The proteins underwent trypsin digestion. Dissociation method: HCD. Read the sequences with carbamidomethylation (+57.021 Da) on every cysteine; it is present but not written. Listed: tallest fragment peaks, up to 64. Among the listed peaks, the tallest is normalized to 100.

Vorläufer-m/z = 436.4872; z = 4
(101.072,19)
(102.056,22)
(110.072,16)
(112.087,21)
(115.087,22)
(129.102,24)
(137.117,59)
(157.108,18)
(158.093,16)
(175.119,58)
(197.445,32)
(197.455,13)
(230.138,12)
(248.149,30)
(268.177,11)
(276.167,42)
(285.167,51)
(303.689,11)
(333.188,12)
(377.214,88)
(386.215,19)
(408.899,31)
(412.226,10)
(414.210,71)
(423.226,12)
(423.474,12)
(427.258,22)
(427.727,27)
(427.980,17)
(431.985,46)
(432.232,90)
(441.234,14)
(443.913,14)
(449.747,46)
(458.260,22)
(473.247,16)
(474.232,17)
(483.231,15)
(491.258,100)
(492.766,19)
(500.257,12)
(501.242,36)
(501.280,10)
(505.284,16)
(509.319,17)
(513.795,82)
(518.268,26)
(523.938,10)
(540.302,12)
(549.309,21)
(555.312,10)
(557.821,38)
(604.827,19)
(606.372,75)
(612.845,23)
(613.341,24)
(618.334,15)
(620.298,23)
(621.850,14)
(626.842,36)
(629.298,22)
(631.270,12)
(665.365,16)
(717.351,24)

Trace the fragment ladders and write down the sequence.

Precursor m/z = 436.4872, charge = 4+, neutral mass = 1741.920 Da.

Series: y; read from: C-terminus; start: water plus a proton (19.018):
y1 175.119: +156.101 = R
y2 276.167: +101.048 = T
y3 377.214: +101.047 = T
y4 491.258: +114.044 = N
y5 620.298: +129.040 = E
y6 717.351: +97.053 = P
Mass difference, last y ion to MH+: 1025.58 = a stretch that the mass alone does not identify

The b series is read from the N-terminus and starts from a proton (1.007):
b2 285.167: +284.160 = a gap that could be Q + R
b3 414.210: +129.043 = E
b4 501.242: +87.032 = S
b5 629.298: +128.056 = Q

The complement of y 717.351 lies 397.29 from b 629.298: a stretch that the mass alone does not identify

So far the sequence reads [284.160]ESQ[397.29]PENTTR, with masses in place of the unread parts.

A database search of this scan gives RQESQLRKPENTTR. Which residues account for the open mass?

RQ weighs 284.160, for the gap of 284.160.
LRK weighs 397.280, for the gap of 397.29.
Peptide mass: 1741.918 Da (calculated).

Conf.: near certain
Peak assignments:
y4: 491.258
parent-NH3^4: 432.232
y3: 377.214
b8^2: 513.795
b3: 414.210
y1: 175.119
b2: 285.167
b7^2: 449.747
parent-H2O^4: 431.985
y2: 276.167
y9^2: 557.821
b4: 501.242
b10^2: 626.842
y6: 717.351
y10-NH3^2: 613.341
y10-H2O^2: 612.845
y5: 620.298
b5: 629.298
imm(E): 102.056
imm(R-NH3): 112.087
y9-NH3^2: 549.309
a3: 386.215
imm(Q): 101.072
y8-NH3^2: 492.766
y1-H2O: 157.108
y4-NH3: 474.232
b8-NH3^2: 505.284
y4-H2O: 473.247
y11^2: 665.365
y1-NH3: 158.093
b10-NH3^2: 618.334
b4-H2O: 483.231
y10^2: 621.850
y11^3: 443.913
b7-NH3^2: 441.234
y11^4: 333.188
y7^2: 423.226
y8^2: 501.280